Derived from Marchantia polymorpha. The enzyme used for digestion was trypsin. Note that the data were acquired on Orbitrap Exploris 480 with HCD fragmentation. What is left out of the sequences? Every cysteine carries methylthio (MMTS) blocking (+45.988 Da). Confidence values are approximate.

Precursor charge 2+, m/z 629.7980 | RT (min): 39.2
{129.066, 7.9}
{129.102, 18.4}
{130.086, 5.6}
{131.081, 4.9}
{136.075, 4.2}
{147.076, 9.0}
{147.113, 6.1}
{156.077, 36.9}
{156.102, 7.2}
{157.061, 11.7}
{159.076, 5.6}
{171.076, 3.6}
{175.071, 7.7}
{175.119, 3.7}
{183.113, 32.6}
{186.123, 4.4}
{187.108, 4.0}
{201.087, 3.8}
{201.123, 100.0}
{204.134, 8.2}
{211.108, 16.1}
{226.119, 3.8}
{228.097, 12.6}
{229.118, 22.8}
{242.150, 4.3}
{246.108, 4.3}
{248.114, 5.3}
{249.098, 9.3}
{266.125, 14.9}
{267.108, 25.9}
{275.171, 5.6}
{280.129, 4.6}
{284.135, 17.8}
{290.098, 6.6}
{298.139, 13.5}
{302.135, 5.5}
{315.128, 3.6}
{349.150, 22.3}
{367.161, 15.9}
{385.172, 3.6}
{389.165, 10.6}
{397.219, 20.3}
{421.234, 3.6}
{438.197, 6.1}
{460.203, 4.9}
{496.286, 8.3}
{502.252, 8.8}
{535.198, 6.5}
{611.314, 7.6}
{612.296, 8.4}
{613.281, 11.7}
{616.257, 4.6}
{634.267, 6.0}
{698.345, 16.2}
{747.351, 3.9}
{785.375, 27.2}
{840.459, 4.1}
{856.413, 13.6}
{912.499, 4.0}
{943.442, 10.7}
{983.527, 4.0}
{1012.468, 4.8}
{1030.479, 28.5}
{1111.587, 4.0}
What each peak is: y1 +H 156.077, y2 +Q 284.135, y3 +I 397.219, y4 +V 496.286, y5 +D 611.314, y6 +S 698.345, y7 +S 785.375, y8 +A 856.413, y9 +S 943.442, y10 +S 1030.479, b2 +EV 229.118, y2-H2O 266.125, y2-NH3 267.108, y10-H2O 1012.468, b2-H2O 211.108, b3-H2O 298.139, b4-H2O 385.172, a2 201.123, int. SA-CO 131.081, int. SS-CO 147.076, int. SS-H2O 157.061, int. SA 159.076, int. SS 175.071, int. VS 187.108, int. SSA-H2O 228.097, int. IQ 242.150, int. SSA 246.108, int. SSD 290.098, int. SDV 302.135, int. SSDV 389.165
Putative IDs:
1) EVSSASSDVIQH	0.99
Elemental formula: C51H83N15O22
Monoisotopic mass: 1257.5837 Da
Error: -1.8 ppm
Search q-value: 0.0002
Species: Marchantia polymorpha
Observed mass: 1257.581 Da
Peptide ends: one end was not made by the enzyme